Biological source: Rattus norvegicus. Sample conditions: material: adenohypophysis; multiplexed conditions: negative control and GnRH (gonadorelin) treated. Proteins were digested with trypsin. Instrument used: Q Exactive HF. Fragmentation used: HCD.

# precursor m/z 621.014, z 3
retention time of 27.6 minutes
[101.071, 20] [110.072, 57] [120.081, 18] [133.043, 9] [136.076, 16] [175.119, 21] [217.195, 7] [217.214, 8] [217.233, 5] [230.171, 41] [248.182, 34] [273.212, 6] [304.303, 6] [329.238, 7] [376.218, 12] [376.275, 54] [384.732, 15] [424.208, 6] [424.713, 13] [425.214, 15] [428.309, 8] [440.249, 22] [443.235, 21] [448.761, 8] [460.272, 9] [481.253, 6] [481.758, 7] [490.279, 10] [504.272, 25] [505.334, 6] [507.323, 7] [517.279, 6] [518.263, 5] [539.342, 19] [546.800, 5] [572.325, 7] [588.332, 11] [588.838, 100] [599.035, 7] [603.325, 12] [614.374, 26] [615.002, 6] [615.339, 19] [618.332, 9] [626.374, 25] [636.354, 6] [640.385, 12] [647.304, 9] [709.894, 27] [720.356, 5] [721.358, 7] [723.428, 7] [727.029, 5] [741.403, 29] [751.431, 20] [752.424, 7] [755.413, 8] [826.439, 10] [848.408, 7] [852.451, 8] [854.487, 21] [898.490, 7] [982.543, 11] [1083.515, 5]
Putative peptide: [TMT6plex]-VVQ[Deamidated]GHQQLDSYK[TMT6plex]
Certainty: 0.98
Monoisotopic mass: 1860.0147 Da | Explained intensity: 47% | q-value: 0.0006 | Organism: Rattus norvegicus | Precursor neutral mass: 1860.020 Da | Residues the ladder does not order: Q3-G4
Fragment annotation:
[101.071, 20][imm. Q] [110.072, 57][imm. H] [120.081, 18][?] [133.043, 9][?] [136.076, 16][imm. Y] [175.119, 21][?] [217.195, 7][?] [217.214, 8][?] [217.233, 5][?] [230.171, 41][intact tag] [248.182, 34][?] [273.212, 6][?] [304.303, 6][?] [329.238, 7][b1] [376.218, 12][b5 2+] [376.275, 54][y1] [384.732, 15][?] [424.208, 6][?] [424.713, 13][?] [425.214, 15][?] [428.309, 8][b2] [440.249, 22][b6 2+] [443.235, 21][?] [448.761, 8][?] [460.272, 9][?] [481.253, 6][?] [481.758, 7][?] [490.279, 10][?] [504.272, 25][b7 2+] [505.334, 6][?] [507.323, 7][?] [517.279, 6][?] [518.263, 5][?] [539.342, 19][y2] [546.800, 5][y7-H2O 2+] [572.325, 7][?] [588.332, 11][?] [588.838, 100][?] [599.035, 7][?] [603.325, 12][?] [614.374, 26][b4] [615.002, 6][parent-H2O 3+] [615.339, 19][parent-NH3 3+] [618.332, 9][b9 2+] [626.374, 25][y3] [636.354, 6][?] [640.385, 12][?] [647.304, 9][?] [709.894, 27][?] [720.356, 5][?] [721.358, 7][?] [723.428, 7][?] [727.029, 5][?] [741.403, 29][y4] [751.431, 20][b5] [752.424, 7][?] [755.413, 8][?] [826.439, 10][?] [848.408, 7][?] [852.451, 8][?] [854.487, 21][y5] [898.490, 7][?] [982.543, 11][y6] [1083.515, 5][?]